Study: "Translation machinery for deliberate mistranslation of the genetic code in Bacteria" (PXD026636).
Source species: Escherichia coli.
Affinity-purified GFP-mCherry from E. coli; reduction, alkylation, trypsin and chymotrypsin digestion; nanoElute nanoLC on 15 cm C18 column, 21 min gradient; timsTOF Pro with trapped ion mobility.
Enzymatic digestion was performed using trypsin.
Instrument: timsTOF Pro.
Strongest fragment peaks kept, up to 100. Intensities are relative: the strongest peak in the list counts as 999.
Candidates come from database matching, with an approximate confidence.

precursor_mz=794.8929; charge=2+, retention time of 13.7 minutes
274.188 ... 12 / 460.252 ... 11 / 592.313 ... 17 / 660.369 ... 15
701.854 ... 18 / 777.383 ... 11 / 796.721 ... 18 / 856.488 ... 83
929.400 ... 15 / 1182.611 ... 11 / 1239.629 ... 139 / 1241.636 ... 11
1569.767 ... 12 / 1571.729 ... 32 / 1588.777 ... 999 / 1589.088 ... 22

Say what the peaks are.
y(2)+ +VR = 274.188 | y(4)+ +AD = 460.252 | y(6)+ +SL = 660.369 | y(8)+ +PV = 856.488 | y(11)+ +PND = 1182.611 | y(12)+ +G = 1239.629 | y(13)++ +Y = 701.854 | parent+ = 1588.777

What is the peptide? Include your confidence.
WYGPNDPVSLADVR
Match confidence: 99%